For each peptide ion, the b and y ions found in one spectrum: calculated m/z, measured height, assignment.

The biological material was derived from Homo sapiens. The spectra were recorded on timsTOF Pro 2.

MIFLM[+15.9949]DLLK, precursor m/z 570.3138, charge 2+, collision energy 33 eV
BEGIN PEAKS
260.197	739 = y2
373.281	495 = y3
635.343	385 = y5
748.427	524 = y6
895.496	999 = y7
1008.580	539 = y8
END PEAKS

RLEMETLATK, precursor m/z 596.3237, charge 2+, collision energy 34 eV
BEGIN PEAKS
248.160	529 = y2
319.198	798 = y3
399.235	537 = b3
530.276	974 = b4
533.329	579 = y5
659.318	940 = b5
760.366	260 = b6
793.412	273 = y7
873.450	999 = b7
944.487	395 = b8
1035.539	327 = y9
1045.535	332 = b9
END PEAKS

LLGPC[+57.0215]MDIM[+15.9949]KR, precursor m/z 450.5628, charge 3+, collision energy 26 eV
BEGIN PEAKS
485.219	602 = y7++
533.746	589 = y8++
562.256	658 = y9++
563.333	290 = y4
618.799	999 = y10++
678.360	414 = y5
809.401	337 = y6
969.431	418 = y7
1123.506	444 = y9
END PEAKS

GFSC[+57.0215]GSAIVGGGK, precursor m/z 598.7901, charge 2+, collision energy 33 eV
BEGIN PEAKS
205.097	745 = b2
417.246	960 = y5
530.330	711 = y6
601.367	323 = y7
688.399	982 = y8
745.420	999 = y9
879.403	422 = b9
905.451	693 = y10
992.483	538 = y11
END PEAKS

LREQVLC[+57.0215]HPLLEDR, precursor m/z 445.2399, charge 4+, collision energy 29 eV
BEGIN PEAKS
270.192	241 = b2
290.146	116 = y2
371.708	190 = y6++
399.235	94 = b3
419.188	123 = y3
440.238	256 = y7++
450.242	125 = b7++
520.253	146 = y8++
527.294	298 = b4
532.273	216 = y4
576.795	141 = y9++
626.362	127 = b5
645.357	239 = y5
739.446	127 = b6
742.409	999 = y6
879.468	106 = y7
899.477	95 = b7
1036.536	85 = b8
1039.499	70 = y8
END PEAKS